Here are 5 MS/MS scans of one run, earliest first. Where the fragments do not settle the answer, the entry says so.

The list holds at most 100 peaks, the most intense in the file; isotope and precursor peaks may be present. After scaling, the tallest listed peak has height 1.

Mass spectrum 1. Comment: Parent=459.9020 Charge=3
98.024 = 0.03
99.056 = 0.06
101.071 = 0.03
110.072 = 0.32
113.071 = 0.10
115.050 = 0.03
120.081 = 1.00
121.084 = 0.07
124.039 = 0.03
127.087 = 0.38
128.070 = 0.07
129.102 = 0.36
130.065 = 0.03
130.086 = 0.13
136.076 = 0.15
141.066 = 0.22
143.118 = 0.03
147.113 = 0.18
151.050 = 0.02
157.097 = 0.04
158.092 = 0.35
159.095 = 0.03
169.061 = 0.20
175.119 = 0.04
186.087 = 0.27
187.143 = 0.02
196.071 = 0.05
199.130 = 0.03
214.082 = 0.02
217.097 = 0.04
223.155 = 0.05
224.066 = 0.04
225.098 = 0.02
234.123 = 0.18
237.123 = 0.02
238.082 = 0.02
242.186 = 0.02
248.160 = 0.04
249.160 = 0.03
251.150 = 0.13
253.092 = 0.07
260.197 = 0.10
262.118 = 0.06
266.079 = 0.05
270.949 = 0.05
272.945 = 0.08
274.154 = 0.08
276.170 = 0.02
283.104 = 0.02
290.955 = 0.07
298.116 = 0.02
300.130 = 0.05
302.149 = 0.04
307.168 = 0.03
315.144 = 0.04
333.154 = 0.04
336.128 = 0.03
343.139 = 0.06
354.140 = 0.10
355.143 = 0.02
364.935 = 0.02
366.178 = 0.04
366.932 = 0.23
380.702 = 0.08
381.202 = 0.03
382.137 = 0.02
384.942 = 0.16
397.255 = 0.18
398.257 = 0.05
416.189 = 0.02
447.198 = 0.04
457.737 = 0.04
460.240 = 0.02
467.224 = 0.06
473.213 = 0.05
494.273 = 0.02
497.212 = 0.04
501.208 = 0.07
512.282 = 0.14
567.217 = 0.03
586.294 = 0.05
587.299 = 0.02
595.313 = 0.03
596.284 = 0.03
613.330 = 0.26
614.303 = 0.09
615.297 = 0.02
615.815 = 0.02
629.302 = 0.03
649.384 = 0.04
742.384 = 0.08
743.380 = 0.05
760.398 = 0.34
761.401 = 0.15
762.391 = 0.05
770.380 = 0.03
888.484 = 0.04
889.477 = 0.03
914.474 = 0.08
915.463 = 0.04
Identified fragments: 147.113 y1+, 260.197 y2+, 397.255 y3+, 199.130 y3++, 512.282 y4+, 613.330 y5+, 307.168 y5++, 760.398 y6+, 380.702 y6++, 888.484 y7+, 343.139 b3+, 129.102 y1-H2O+, 130.086 y1-NH3+, 242.186 y2-H2O+, 494.273 y4-H2O+, 595.313 y5-H2O+, 742.384 y6-H2O+, 315.144 a3+, 333.154 internal ANF, 336.128 internal TDH-H2O, 354.140 internal TDH, 366.178 internal DHL, 467.224 internal TDHL, 501.208 internal FTDH, 110.072 H immonium, 120.081 F immonium, 121.084 F immonium isotope, 355.143 internal TDH isotope, 381.202 y6++ isotope, 398.257 y3+ isotope, 743.380 y6-H2O+ isotope, 761.401 y6+ isotope
Call: (carb)-NANFKFTDHLK
Conf.: 0.70
Alternatives: NANFK(carb)FTDHLK, 0.25
Protein match: Haptoglobin (HP, P00738)
Precursor neutral mass: 1376.684 Da

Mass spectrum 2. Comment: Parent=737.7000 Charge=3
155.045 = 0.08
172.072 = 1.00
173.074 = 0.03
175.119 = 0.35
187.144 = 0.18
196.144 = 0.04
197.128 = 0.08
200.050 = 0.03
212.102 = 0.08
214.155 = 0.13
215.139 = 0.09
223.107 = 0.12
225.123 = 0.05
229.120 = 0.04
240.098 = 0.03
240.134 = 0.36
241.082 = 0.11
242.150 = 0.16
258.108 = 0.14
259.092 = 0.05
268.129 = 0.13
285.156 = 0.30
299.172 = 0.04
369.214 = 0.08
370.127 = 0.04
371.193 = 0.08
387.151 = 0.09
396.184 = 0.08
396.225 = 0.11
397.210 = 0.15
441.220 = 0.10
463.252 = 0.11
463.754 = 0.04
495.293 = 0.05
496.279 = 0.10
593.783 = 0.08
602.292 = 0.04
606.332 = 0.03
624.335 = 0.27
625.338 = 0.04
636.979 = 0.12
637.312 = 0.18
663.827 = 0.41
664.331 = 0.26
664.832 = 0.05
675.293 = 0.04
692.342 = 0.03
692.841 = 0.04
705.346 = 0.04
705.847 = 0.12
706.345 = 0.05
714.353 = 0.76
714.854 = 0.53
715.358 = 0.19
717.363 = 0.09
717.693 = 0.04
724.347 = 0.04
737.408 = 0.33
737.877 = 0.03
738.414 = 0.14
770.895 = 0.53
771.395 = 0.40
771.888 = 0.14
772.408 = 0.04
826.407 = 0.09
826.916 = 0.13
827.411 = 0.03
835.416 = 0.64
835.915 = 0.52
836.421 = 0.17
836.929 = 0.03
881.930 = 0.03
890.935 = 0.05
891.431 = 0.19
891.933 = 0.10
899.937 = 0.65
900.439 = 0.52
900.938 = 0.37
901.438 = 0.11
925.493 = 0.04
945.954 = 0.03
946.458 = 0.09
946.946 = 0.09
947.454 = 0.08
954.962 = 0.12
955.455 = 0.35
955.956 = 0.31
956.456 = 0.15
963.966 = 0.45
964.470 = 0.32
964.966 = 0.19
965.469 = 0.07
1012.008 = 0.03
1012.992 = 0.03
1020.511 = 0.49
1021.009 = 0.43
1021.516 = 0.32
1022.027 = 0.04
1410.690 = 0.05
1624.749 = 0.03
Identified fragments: 175.119 y1+, 441.220 y3+, 371.193 y6++, 925.493 y8+, 463.252 y8++, 663.827 y12++, 714.353 y13++, 770.895 y14++, 835.416 y15++, 899.937 y16++, 963.966 y17++, 1020.511 y18++, 172.072 b1+, 285.156 b2+, 637.312 y5-NH3+, 724.347 y6-NH3+, 705.346 y13-H2O++, 826.407 y15-H2O++, 890.935 y16-H2O++, 891.431 y16-NH3++, 954.962 y17-H2O++, 955.455 y17-NH3++, 268.129 b2-NH3+, 396.184 b3-NH3+, 945.954 b17-NH3++, 187.144 internal IT-CO, 197.128 internal IT-H2O, 214.155 internal IQ-CO, 215.139 internal IT, 240.098 internal QE-H2O, 241.082 internal EE-H2O, 242.150 internal IQ, 258.108 internal QE, 259.092 internal EE, 387.151 internal QEE, 173.074 b1+ isotope, 463.754 y8++ isotope, 664.331 y12++ isotope, 664.832 y12++ 2nd isotope, 714.854 y13++ isotope, 715.358 y13++ 2nd isotope, 771.395 y14++ isotope, 826.916 y15-H2O++ isotope, 827.411 y15-H2O++ 2nd isotope, 835.915 y15++ isotope, 836.421 y15++ 2nd isotope, 836.929 y15++ 3rd isotope, 891.933 y16-NH3++ isotope, 900.439 y16++ isotope, 900.938 y16++ 2nd isotope, 901.438 y16++ 3rd isotope, 955.956 y17-NH3++ isotope, 956.456 y17-NH3++ 2nd isotope, 964.470 y17++ isotope, 964.966 y17++ 2nd isotope, 965.469 y17++ 3rd isotope, 1021.009 y18++ isotope, 1021.516 y18++ 2nd isotope
Call: (carb)-QIQEEITGNTEALSGRHER
Conf.: 0.99
Alternatives: -
PTMs: carbamylation on the N-terminus
Calculated mass: 2210.0676 Da
Error: +4.8 ppm
Protein match: Alpha-parvin (PARVA, Q9NVD7)
Precursor neutral mass: 2210.078 Da

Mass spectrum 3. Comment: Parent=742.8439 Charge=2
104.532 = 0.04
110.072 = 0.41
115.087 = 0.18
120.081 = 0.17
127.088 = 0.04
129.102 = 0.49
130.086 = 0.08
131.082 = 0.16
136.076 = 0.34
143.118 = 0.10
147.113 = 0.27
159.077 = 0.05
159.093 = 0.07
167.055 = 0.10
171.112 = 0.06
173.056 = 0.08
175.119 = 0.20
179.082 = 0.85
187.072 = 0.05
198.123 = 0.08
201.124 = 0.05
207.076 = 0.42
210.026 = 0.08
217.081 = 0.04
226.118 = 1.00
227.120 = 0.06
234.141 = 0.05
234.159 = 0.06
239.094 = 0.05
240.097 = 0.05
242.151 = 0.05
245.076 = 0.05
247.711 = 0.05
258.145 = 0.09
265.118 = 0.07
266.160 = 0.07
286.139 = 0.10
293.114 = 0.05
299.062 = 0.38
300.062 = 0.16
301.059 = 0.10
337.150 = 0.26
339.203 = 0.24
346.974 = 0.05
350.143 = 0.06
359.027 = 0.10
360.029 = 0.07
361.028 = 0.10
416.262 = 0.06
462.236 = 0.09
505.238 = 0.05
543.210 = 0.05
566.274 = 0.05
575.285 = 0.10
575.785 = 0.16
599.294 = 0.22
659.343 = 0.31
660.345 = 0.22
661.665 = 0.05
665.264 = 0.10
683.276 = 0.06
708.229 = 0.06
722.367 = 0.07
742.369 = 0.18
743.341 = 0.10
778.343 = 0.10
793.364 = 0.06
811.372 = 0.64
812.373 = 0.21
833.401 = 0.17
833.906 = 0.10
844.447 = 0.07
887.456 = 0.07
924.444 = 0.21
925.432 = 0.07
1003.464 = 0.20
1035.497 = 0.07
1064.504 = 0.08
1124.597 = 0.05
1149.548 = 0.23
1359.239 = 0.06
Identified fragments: 147.113 y1+, 462.236 y3+, 599.294 y4+, 811.372 y6+, 924.444 y7+, 1149.548 y9+, 575.285 y9++, 207.076 b1+, 129.102 y1-H2O+, 130.086 y1-NH3+, 258.145 y2-H2O+, 793.364 y6-H2O+, 1035.497 y8-NH3+, 566.274 y9-H2O++, 543.210 b4-H2O+, 179.082 a1+, 339.203 internal PQL, 350.143 internal PDH, 665.264 internal PDHWE, 110.072 H immonium, 136.076 Y immonium, 159.093 W immonium, 812.373 y6+ isotope
Call: (carb)-YEPQLPDHWEK
Conf.: 0.99
Alternatives: -
PTMs: carbamylation on the N-terminus
Calculated mass: 1483.6732 Da
Error: +0.0 ppm
Protein match: Laminin subunit beta-1 (LAMB1, P07942)
Precursor neutral mass: 1483.673 Da

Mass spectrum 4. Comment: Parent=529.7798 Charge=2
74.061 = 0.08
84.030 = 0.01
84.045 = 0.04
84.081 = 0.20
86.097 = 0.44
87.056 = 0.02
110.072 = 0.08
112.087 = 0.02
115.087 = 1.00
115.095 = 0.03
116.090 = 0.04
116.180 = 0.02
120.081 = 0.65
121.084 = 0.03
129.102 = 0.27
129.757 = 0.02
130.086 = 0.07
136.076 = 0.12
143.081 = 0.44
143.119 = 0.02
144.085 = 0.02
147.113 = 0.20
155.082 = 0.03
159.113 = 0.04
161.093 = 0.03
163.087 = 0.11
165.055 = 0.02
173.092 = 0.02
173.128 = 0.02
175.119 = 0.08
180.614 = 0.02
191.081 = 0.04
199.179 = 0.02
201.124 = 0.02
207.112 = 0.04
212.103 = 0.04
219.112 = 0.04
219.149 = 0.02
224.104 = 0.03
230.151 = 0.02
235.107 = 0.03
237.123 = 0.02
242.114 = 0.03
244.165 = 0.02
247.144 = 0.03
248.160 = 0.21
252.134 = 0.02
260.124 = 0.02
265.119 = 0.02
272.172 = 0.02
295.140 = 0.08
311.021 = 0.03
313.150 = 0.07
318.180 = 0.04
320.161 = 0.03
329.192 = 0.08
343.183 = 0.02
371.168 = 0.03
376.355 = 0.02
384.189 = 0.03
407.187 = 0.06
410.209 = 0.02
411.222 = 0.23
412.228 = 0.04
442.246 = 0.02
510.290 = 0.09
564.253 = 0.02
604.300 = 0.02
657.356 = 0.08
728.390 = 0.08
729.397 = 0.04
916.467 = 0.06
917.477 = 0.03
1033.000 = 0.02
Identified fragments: 147.113 y1+, 248.160 y2+, 411.222 y3+, 510.290 y4+, 657.356 y5+, 728.390 y6+, 916.467 y8+, 143.081 b1+, 129.102 y1-H2O+, 130.086 y1-NH3+, 230.151 y2-H2O+, 212.103 b2-H2O+, 313.150 b3-H2O+, 384.189 b4-H2O+, 115.087 a1+, 155.082 internal TA-H2O, 173.092 internal TA, 219.112 internal AF, 219.149 internal FV-CO, 237.123 internal YT-CO, 242.114 internal STA-H2O, 247.144 internal FV, 260.124 internal STA, 265.119 internal YT, 318.180 internal AFV, 320.161 internal TAF, 410.209 internal FVY, 74.061 T immonium, 84.081 K-NH3 immonium, 120.081 F immonium, 136.076 Y immonium, 116.090 a1+ isotope, 121.084 F immonium isotope, 144.085 b1+ isotope, 412.228 y3+ isotope, 729.397 y6+ isotope, 917.477 y8+ isotope
Call: (carb)-VSTAFVYTK
Conf.: 0.99
Alternatives: -
PTMs: carbamylation on the N-terminus
Calculated mass: 1057.5444 Da
Error: +0.6 ppm
Protein match: Apolipoprotein B-100 (APOB, P04114)
Precursor neutral mass: 1057.545 Da

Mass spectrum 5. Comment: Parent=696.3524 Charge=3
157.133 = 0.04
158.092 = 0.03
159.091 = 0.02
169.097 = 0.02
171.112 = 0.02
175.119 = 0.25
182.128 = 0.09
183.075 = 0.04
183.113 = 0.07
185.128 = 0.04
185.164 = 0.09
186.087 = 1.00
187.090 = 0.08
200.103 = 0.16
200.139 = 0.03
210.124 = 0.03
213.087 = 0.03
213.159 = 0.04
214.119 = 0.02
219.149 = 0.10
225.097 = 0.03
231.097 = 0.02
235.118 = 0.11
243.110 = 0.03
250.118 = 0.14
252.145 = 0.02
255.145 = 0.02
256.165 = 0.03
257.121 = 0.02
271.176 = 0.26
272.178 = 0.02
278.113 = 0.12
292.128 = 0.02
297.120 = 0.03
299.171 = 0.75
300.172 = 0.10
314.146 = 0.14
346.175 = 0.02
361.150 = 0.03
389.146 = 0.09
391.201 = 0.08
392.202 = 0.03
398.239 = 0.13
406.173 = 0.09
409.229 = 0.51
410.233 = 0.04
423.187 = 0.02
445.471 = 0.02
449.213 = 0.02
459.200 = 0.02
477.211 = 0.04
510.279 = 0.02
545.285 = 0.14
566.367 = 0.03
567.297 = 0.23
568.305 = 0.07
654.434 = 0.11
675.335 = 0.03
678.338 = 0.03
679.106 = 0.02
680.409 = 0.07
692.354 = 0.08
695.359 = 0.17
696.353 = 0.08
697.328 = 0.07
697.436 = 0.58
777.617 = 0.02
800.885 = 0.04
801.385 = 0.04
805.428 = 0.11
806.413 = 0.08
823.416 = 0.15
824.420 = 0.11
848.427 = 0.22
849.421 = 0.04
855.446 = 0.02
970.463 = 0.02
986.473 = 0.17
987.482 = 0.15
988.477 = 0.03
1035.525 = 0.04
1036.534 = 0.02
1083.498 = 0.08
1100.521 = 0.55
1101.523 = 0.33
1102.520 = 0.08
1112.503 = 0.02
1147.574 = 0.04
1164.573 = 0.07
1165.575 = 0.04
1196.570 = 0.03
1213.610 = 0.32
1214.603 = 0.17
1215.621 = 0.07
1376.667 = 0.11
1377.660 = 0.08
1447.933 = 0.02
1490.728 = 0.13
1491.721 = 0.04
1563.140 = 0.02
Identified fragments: 175.119 y1+, 409.229 y3+, 510.279 y4+, 567.297 y5+, 823.416 y7+, 986.473 y8+, 1100.521 y9+, 1213.610 y10+, 1376.667 y11+, 1490.728 y12+, 186.087 b2+, 299.171 b3+, 398.239 b4+, 678.338 y6-NH3+, 1083.498 y9-NH3+, 1196.570 y10-NH3+, 800.885 y13-H2O++, 158.092 a2+, 271.176 a3+, 696.353 parent+++, 157.133 internal AL-CO, 171.112 internal VA, 185.128 internal AL, 185.164 internal LV-CO, 200.103 internal AQ, 213.159 internal LV, 235.118 internal PH, 243.110 internal QN, 250.118 internal NY-CO, 278.113 internal NY, 292.128 internal YQ, 314.146 internal AQN, 406.173 internal QNY, 477.211 internal AQNY, 187.090 b2+ isotope, 272.178 a3+ isotope, 300.172 b3+ isotope, 410.233 y3+ isotope, 568.305 y5+ isotope, 801.385 y13-H2O++ isotope, 824.420 y7+ isotope, 987.482 y8+ isotope, 1101.523 y9+ isotope, 1102.520 y9+ 2nd isotope, 1214.603 y10+ isotope, 1377.660 y11+ isotope, 1491.721 y12+ isotope
Call: (carb)-AALVAQNYINYQQGTPHR
Conf.: 0.99
Alternatives: -
PTMs: carbamylation on the N-terminus
Calculated mass: 2086.0344 Da
Error: +0.4 ppm
Protein match: Latexin (LXN, Q9BS40)
Precursor neutral mass: 2086.035 Da

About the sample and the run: Derived from Homo sapiens. Recorded for this sample: material: lung tissue; clinical group: adjacent non-tumor lung; method: label-free LC-MS/MS, Q Exactive, basic reversed-phase fractionation; fraction: bRPLC fraction 07. Protease for the digest: trypsin. Fragmentation was done with HCD.